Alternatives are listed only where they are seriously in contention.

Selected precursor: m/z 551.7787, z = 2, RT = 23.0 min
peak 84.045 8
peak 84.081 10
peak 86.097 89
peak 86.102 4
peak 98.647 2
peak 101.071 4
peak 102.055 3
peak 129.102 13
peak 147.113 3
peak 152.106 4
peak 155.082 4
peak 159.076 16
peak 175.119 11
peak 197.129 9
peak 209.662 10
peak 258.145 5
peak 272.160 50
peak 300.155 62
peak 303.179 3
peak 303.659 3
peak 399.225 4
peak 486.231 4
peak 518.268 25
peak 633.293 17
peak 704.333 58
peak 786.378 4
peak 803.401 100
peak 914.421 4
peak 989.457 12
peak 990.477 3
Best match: LE(+57.02)VADNTGAR
Confidence: 0.80
Competing matches: (+57.02)-LEVADNTGAR, 0.10
Labelled peaks (best match):
peak 84.045 8 unassigned
peak 84.081 10 unassigned
peak 86.097 89 immonium L/I
peak 86.102 4 unassigned
peak 98.647 2 unassigned
peak 101.071 4 unassigned
peak 102.055 3 unassigned
peak 129.102 13 unassigned
peak 147.113 3 unassigned
peak 152.106 4 unassigned
peak 155.082 4 unassigned
peak 159.076 16 internal-TG
peak 175.119 11 y_1
peak 197.129 9 unassigned
peak 209.662 10 unassigned
peak 258.145 5 unassigned
peak 272.160 50 a_2
peak 300.155 62 b_2
peak 303.179 3 y_3
peak 303.659 3 unassigned
peak 399.225 4 b_3
peak 486.231 4 y_9-H2O++
peak 518.268 25 y_5
peak 633.293 17 y_6
peak 704.333 58 y_7
peak 786.378 4 y_8-NH3
peak 803.401 100 y_8
peak 914.421 4 unassigned
peak 989.457 12 y_9
peak 990.477 3 unassigned

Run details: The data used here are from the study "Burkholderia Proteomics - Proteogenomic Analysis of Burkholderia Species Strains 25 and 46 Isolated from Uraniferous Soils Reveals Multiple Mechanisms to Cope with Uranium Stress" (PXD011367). Species: Burkholderia sp. H5.7(2011). Sample details: strain: SRS-46; genome: SAMN08567954; material: cells; treatment: untreated (no uranium); dose: 0 µM uranium; time: 1 day; medium: 4 M medium with 0.04% yeast extract. Protease: trypsin. The instrument in this experiment was Q Exactive.